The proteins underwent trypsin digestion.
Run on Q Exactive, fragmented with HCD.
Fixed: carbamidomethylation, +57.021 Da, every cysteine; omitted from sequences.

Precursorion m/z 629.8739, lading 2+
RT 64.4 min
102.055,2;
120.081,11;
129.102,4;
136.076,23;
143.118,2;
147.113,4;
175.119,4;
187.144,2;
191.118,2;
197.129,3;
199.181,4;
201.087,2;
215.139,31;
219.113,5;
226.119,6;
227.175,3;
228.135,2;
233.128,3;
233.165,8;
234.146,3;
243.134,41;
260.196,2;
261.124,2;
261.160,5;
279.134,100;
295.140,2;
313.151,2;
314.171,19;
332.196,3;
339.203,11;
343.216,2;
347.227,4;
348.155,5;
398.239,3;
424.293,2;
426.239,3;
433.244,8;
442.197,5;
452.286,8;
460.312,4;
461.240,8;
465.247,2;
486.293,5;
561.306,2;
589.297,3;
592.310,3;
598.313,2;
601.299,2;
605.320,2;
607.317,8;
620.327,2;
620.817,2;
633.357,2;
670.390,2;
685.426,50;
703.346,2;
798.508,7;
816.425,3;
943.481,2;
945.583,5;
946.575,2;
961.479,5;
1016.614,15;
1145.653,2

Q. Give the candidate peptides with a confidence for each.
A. LEAFIPQILSK (secure, 99%)

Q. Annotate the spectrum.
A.
102.055,Imm-E
120.081,Imm-F
129.102,y1-H2O
147.113,y1
191.118,int(AF-CO)
199.181,int(IL-CO)
201.087,int(EA)
215.139,a2
219.113,int(AF)
226.119,int(PQ)
227.175,int(IL)
233.165,int(FI-CO)
234.146,y2
243.134,b2
261.160,int(FI)
314.171,b3
332.196,int(AFI)
339.203,int(IPQ)
343.216,y6^2+
347.227,y3
348.155,int(EAF)
433.244,a4
452.286,int(IPQI)
460.312,y4
461.240,b4
685.426,y6
798.508,y7
945.583,y8
1016.614,y9
1145.653,y10